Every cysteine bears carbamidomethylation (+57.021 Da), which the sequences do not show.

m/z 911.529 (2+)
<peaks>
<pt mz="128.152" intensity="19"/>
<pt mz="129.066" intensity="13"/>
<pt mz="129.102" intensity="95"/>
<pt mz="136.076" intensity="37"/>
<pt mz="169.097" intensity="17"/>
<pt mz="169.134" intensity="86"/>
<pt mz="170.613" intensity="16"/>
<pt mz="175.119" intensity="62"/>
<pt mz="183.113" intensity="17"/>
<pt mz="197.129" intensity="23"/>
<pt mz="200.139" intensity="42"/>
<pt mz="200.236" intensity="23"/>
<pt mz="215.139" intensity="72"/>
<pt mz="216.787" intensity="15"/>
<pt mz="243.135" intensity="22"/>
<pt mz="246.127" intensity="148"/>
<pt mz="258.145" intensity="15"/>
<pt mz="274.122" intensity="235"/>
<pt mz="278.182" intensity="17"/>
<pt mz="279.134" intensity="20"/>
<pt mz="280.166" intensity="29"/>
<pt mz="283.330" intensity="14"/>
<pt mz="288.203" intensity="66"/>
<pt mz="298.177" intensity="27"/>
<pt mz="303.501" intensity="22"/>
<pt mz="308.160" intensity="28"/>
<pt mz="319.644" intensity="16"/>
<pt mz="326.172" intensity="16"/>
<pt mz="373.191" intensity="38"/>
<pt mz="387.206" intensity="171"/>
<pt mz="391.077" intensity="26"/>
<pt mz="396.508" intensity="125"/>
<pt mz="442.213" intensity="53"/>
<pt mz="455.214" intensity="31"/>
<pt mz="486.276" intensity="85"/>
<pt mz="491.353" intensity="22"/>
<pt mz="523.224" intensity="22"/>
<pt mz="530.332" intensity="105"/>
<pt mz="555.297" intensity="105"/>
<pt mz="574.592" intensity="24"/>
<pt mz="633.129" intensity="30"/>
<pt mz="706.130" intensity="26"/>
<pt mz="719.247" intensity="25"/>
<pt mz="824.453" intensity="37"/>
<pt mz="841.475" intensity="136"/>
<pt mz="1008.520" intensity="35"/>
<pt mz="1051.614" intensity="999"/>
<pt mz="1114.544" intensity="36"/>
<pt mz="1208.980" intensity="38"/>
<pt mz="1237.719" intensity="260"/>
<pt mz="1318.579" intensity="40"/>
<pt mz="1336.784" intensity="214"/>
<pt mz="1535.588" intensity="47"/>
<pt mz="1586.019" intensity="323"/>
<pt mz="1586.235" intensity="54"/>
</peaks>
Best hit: CIIVVSVPIPVDIELR
P(correct): 99%
Alternatives: none close
Formula: C83H144N20O23S
Bonds covered: 9 of 15
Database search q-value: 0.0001
Measured neutral mass: 1821.043 Da
Annotated peaks: 175.119 y1, 288.203 y2, 530.332 y4, 841.475 y7, 1051.614 y9, 1237.719 y11, 1336.784 y12, 274.122 b2, 387.206 b3, 486.276 b4, 824.453 y7-NH3, 246.127 a2, 169.134 internal VP-CO, 197.129 internal VP, 215.139 internal IE-CO, 243.135 internal IE

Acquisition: The sample was prepared from Schistosoma mansoni. Experimental condition: material: esophageal fragment; time: adult, 45 days after mouse infection. Protein digestion was performed with trypsin.